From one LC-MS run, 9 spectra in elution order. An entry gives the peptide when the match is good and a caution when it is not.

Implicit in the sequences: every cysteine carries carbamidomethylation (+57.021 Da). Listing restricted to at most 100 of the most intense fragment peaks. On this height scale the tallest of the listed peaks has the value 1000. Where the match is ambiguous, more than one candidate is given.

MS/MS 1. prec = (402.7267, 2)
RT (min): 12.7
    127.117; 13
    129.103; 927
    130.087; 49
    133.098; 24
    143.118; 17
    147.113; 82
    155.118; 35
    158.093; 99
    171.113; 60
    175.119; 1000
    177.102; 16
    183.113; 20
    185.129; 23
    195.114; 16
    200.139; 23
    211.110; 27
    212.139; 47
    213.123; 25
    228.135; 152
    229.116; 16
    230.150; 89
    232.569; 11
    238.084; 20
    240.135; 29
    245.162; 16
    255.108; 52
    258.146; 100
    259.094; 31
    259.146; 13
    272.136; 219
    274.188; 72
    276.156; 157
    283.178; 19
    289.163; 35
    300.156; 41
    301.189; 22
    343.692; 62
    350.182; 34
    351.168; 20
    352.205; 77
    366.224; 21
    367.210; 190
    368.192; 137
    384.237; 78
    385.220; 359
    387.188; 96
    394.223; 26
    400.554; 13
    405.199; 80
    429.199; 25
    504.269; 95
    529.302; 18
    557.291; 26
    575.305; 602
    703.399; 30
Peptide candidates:
1. TKAVEEK - probable, 95%
Theoretical neutral mass: 803.4389 Da
Identified fragments: 147.113 is y1, 276.156 is y2, 405.199 is y3, 504.269 is y4, 575.305 is y5, 703.399 is y6, 352.205 is y6 2+, 230.150 is b2, 301.189 is b3, 529.302 is b5, 129.103 is y1-H2O, 130.087 is y1-NH3, 258.146 is y2-H2O, 387.188 is y3-H2O, 557.291 is y5-H2O, 343.692 is y6-NH3 2+, 212.139 is b2-H2O, 213.123 is b2-NH3, 283.178 is b3-H2O, 300.156 is int AVE, 429.199 is int AVEE

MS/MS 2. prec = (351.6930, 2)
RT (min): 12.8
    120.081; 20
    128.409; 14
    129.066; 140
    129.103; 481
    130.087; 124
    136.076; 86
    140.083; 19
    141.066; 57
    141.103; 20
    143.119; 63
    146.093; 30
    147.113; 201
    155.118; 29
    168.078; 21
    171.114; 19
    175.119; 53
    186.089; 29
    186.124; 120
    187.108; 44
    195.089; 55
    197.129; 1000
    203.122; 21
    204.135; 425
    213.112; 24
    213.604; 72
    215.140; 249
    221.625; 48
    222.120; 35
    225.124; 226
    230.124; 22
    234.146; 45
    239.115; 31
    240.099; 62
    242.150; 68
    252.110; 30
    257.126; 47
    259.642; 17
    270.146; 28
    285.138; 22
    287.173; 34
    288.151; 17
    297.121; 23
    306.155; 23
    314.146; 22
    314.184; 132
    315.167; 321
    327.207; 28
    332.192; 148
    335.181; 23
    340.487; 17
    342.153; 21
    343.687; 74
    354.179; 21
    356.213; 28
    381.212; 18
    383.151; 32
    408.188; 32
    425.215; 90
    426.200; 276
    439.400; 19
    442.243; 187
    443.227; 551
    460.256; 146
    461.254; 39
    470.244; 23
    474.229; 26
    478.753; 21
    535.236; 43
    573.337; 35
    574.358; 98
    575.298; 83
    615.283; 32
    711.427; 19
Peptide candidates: no confident match

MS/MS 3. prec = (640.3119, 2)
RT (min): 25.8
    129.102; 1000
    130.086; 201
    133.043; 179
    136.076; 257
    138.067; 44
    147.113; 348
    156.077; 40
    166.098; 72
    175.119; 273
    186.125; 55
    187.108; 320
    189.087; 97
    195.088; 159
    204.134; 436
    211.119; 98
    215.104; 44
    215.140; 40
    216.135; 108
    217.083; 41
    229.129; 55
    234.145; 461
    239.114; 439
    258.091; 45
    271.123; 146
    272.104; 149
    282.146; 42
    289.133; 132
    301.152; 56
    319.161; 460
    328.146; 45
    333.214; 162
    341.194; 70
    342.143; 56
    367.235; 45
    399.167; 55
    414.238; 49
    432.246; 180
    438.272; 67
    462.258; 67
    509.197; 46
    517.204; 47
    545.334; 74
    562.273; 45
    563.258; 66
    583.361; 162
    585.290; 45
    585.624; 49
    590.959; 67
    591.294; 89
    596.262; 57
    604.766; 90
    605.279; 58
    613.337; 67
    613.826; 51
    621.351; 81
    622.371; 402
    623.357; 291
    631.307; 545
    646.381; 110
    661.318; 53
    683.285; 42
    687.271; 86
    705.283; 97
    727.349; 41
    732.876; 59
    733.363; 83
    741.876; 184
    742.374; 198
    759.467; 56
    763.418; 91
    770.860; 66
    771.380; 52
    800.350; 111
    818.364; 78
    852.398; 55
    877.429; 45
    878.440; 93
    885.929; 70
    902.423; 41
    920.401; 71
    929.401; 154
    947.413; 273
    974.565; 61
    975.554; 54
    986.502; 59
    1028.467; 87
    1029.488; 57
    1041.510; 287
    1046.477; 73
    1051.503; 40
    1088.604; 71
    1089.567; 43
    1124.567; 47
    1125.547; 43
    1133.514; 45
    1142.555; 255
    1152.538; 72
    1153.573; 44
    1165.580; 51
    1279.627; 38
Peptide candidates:
1. KPDSEENFVSK - favoured, 80%
Identified fragments: 147.113 is y1, 234.145 is y2, 333.214 is y3, 800.350 is b7, 947.413 is b8, 1046.477 is b9, 1133.514 is b10, 129.102 is y1-H2O, 130.086 is y1-NH3, 216.135 is y2-H2O, 929.401 is b8-H2O, 1028.467 is b9-H2O, 631.307 is p-H2O 2+

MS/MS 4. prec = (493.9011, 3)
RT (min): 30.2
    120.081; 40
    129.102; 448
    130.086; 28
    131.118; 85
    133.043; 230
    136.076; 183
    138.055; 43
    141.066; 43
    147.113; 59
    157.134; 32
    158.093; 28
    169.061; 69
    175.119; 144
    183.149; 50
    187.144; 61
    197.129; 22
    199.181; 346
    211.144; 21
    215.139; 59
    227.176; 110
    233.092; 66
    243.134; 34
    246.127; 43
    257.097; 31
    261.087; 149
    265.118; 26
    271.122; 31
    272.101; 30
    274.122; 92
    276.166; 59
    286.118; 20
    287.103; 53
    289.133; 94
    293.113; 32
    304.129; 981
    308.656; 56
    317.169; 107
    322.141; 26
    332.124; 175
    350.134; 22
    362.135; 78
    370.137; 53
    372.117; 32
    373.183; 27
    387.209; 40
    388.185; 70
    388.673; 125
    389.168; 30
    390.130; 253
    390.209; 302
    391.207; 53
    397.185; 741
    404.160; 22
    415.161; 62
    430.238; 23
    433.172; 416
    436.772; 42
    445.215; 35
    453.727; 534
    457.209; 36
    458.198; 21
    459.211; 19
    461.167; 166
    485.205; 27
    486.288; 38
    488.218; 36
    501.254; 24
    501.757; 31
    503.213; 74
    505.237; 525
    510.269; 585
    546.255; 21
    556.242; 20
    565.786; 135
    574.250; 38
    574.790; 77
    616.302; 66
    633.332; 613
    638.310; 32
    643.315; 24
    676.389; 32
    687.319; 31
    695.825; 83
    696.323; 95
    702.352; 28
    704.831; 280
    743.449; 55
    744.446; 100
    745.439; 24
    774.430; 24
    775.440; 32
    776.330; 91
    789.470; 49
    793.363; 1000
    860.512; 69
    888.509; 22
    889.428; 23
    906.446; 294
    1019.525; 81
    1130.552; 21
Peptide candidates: unidentified

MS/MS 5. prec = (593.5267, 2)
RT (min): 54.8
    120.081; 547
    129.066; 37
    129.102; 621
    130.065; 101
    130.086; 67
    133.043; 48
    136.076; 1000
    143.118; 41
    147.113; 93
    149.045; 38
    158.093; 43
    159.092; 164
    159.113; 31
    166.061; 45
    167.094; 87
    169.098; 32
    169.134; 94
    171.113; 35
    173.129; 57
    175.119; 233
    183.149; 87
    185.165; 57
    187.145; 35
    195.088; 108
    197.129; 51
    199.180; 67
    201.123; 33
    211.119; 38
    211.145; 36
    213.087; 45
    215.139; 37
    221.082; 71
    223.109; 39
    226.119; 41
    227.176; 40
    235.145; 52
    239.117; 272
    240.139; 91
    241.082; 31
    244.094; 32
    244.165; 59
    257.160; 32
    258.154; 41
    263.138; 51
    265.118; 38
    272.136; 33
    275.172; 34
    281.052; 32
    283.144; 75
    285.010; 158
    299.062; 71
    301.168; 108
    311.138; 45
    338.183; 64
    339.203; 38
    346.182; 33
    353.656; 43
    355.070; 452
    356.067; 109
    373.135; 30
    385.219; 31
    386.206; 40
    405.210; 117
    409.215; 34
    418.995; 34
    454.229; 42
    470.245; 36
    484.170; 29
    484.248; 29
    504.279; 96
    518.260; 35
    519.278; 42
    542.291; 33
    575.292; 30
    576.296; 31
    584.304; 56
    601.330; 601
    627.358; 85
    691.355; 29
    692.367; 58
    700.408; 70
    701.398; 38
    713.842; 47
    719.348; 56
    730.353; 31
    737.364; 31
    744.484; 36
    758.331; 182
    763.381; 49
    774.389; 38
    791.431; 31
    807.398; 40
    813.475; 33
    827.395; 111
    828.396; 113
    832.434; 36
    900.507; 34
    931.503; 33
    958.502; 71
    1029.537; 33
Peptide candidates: unknown

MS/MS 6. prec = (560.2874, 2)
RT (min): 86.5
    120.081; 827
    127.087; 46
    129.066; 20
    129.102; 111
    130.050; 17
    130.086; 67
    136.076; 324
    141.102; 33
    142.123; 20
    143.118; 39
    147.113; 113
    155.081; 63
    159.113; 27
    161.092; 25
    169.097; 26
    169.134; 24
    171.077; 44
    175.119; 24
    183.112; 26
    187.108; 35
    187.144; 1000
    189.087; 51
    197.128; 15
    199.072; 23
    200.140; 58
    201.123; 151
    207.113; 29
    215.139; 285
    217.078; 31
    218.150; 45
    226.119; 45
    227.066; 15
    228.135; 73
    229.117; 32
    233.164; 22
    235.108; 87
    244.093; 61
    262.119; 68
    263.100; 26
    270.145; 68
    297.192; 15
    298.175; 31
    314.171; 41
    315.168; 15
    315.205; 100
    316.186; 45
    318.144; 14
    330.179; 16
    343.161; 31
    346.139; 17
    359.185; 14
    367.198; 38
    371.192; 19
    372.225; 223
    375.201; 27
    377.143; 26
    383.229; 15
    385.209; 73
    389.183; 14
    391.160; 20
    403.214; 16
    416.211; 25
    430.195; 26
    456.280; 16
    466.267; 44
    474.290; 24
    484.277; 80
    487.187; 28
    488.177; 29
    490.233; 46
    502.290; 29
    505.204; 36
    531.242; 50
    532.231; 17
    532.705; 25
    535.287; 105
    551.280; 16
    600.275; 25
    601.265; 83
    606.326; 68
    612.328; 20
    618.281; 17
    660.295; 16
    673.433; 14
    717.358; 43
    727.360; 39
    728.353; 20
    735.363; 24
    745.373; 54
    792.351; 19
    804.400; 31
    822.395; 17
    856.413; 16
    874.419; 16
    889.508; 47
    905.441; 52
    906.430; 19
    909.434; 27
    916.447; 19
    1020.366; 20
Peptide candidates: no reliable match

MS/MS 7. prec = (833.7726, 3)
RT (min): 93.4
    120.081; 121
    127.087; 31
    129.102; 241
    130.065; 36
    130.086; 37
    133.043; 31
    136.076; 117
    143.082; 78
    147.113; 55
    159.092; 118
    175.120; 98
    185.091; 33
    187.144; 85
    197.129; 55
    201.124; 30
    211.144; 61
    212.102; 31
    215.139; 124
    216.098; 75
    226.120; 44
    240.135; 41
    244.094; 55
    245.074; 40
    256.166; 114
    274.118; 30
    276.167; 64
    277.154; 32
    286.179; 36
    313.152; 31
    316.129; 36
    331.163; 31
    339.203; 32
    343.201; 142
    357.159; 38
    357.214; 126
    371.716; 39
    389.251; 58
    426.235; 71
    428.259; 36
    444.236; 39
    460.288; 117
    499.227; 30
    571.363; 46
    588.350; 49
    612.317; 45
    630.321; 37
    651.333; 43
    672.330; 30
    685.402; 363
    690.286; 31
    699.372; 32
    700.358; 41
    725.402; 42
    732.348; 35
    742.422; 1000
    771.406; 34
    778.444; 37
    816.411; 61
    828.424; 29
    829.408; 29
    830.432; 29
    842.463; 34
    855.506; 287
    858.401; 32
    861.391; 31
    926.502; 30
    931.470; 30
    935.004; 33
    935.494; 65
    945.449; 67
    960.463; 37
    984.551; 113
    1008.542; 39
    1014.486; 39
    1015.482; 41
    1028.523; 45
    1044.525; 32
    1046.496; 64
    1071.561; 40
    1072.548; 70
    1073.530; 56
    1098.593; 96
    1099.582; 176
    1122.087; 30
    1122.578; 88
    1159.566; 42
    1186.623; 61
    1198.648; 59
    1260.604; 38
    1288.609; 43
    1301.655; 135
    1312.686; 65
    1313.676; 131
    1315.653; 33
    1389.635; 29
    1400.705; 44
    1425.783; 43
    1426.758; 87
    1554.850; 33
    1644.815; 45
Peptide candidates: no reliable match
Several fragments fit a peptide of similar m/z: AAITSWWEKIDVNEIGPQALTR (3+, m/z 833.44): 143.082 is b2, 175.120 is y1, 256.166 is b3, 276.167 is y2, 357.214 is b4, 389.251 is y3, 460.288 is y4, 588.350 is y5, 630.321 is b6, 685.402 is y6, 742.422 is y7, 855.506 is y8, 945.449 is b8, 984.551 is y9, 1098.593 is y10, 1186.623 is b10, 1301.655 is b11, 1312.686 is y12

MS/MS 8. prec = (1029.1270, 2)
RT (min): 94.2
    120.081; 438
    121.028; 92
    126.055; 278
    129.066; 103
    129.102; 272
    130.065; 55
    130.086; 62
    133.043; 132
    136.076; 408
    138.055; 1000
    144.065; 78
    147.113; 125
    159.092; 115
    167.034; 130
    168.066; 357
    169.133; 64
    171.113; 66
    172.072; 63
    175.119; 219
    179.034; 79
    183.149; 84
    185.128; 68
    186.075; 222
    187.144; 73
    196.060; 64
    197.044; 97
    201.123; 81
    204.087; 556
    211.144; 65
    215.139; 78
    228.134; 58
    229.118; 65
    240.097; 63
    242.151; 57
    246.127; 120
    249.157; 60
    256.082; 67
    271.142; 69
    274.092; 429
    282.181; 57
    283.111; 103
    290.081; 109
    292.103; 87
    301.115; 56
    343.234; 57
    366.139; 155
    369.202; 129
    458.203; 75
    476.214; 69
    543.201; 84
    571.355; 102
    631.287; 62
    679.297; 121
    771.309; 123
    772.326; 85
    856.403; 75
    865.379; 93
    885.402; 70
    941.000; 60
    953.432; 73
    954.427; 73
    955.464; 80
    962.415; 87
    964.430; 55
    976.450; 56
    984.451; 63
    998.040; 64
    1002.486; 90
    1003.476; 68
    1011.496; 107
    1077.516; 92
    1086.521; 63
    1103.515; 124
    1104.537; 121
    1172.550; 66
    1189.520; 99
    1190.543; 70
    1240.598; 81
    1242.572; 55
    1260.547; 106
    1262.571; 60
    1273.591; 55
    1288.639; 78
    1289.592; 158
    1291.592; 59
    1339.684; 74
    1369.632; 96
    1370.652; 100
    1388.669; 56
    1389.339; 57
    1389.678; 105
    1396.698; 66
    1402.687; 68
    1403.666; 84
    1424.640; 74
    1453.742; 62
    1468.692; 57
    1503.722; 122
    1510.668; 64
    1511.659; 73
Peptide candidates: none found

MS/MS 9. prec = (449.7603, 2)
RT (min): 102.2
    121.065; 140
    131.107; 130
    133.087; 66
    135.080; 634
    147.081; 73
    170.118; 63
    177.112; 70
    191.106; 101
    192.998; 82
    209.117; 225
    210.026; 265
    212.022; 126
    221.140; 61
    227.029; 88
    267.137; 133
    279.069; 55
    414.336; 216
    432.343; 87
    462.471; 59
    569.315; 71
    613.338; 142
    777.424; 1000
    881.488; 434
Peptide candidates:
1. LTAYFRK - uncertain, 50%
Identified fragments: 613.338 is y4

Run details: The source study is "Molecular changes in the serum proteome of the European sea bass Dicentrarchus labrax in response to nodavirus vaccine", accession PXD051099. Species sampled: Dicentrarchus labrax. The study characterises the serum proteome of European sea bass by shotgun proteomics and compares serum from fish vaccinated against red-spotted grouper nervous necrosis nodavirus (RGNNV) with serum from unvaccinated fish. Experimental condition: material: blood serum. Enzyme: trypsin. The data come from Orbitrap Exploris 480.